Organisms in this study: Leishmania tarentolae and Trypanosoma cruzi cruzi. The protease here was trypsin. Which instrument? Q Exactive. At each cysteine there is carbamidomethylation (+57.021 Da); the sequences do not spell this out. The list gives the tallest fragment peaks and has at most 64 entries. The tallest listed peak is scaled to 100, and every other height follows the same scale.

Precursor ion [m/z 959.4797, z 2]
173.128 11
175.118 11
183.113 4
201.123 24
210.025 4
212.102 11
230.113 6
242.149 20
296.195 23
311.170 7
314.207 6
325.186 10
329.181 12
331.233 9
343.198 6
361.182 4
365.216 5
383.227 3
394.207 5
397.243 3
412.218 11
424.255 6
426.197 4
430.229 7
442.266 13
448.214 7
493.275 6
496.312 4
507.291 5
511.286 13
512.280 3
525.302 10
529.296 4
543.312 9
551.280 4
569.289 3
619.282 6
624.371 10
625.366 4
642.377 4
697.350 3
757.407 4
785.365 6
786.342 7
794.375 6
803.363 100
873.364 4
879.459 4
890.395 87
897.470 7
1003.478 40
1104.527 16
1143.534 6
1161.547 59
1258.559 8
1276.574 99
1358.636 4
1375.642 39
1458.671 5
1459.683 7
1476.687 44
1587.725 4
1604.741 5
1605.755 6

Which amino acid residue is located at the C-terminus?
That is arginine (R).

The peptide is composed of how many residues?
19 residues.

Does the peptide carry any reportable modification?
Modifications to report: none.

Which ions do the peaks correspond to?
173.128 a2+; 175.118 y1+; 183.113 b2-H2O+; 201.123 b2+; 212.102 internal QT-H2O; 230.113 internal QT; 242.149 internal LQ; 296.195 b3-H2O+; 311.170 internal SLQ-H2O; 314.207 b3+; 325.186 internal LQT-H2O; 329.181 internal SLQ; 343.198 internal LQT; 361.182 y3+; 424.255 b4-H2O+; 430.229 internal SLQT; 442.266 b4+; 448.214 y4+; 525.302 b5-H2O+; 543.312 b5+; 619.282 y6+; 624.371 b6-H2O+; 642.377 b6+; 757.407 b7+; 786.342 y8-NH3+; 803.363 y8+; 873.364 y9-NH3+; 890.395 y9+; 897.470 b9-H2O+; 1003.478 y10+; 1104.527 y11+; 1143.534 y12-H2O+; 1161.547 y12+; 1258.559 y13-H2O+; 1276.574 y13+; 1375.642 y14+; 1458.671 y15-H2O+; 1459.683 y15-H2O+ isotope; 1476.687 y15+; 1587.725 y16-NH3+; 1604.741 y16+; 1605.755 y16+ isotope

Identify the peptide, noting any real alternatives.
LSLQTVDGTLSPSGNSGER - firm, 99%

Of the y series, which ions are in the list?
y1, y3, y4, y6, y8, y9, y10, y11, y12, y13, y14, y15 and y16.